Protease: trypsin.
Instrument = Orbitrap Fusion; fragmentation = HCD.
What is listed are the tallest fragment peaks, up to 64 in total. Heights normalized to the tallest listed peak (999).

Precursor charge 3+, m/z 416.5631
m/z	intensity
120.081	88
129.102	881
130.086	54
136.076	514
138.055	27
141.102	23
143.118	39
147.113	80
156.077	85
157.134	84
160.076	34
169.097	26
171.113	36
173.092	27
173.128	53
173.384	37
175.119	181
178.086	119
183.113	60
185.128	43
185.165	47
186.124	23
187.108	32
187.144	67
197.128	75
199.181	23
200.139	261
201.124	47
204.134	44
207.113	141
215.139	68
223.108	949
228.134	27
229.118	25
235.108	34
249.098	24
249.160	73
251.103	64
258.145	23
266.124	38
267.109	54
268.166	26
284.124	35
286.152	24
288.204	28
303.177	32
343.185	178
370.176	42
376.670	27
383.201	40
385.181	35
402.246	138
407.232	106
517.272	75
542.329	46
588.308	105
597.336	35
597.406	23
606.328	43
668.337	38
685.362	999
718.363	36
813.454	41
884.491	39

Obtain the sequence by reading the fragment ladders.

Converting the precursor at m/z 416.5631 (3+) to neutral mass gives 1246.667 Da.

Start at 19.018 (water plus a proton) and follow the y series from the C-terminus:
y1 175.119: +156.101 = R
y2 303.177: +128.058 = Q
y3 402.246: +99.069 = V
y4 517.272: +115.026 = D
y5 588.308: +71.036 = A
y6 685.362: +97.054 = P
y7 813.454: +128.092 = K
y8 884.491: +71.037 = A
Between the last y ion and the whole peptide (MH+): 363.18 = a gap, not read here

What the steps support is <363.18>AKPADVQR; they leave the rest open.

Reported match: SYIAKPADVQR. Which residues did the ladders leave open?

363.18 Da is SYI, whose residues add up to 363.179.
The peptide's calculated mass is 1246.667 Da.

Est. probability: 99%
Assigned peaks: {"136.076": "Imm-Y", "141.102": "internal PA-28", "157.134": "internal IA-28", "169.097": "internal PA", "175.119": "y1", "185.128": "internal IA", "200.139": "internal AK", "223.108": "a2", "228.134": "internal VQ", "251.103": "b2", "284.124": "internal PAD", "286.152": "y2-17", "303.177": "y2", "343.185": "y6^2", "402.246": "y3", "407.232": "y7^2", "517.272": "y4", "588.308": "y5", "668.337": "y6-17", "685.362": "y6", "813.454": "y7", "884.491": "y8"}